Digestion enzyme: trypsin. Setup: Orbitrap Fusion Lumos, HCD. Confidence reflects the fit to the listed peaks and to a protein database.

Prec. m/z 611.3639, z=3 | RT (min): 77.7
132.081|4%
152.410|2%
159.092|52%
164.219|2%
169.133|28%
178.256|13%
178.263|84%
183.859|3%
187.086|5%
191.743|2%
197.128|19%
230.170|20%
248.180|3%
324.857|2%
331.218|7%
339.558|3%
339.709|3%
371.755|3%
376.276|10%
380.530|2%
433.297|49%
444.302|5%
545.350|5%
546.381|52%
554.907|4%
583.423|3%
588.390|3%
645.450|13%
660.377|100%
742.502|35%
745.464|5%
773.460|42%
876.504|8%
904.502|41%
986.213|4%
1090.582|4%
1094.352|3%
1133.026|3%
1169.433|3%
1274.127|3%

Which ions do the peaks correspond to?
159.092 -> immonium W | 169.133 -> internal-PV-CO | 197.128 -> internal-PV | 230.170 -> tag ion | 331.218 -> b1 | 371.755 -> y5++ | 376.276 -> y1 | 433.297 -> y2 | 444.302 -> b2 | 545.350 -> b3 | 546.381 -> y3 | 645.450 -> y4 | 660.377 -> b4 | 742.502 -> y5 | 745.464 -> a5 | 773.460 -> b5 | 876.504 -> a6 | 904.502 -> b6 | 1090.582 -> b7

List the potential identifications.
[TMT6plex]-TLTDIMWPVIGK[TMT6plex]
How sure: 99%

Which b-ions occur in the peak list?
b1, b2, b3, b4, b5, b6 and b7.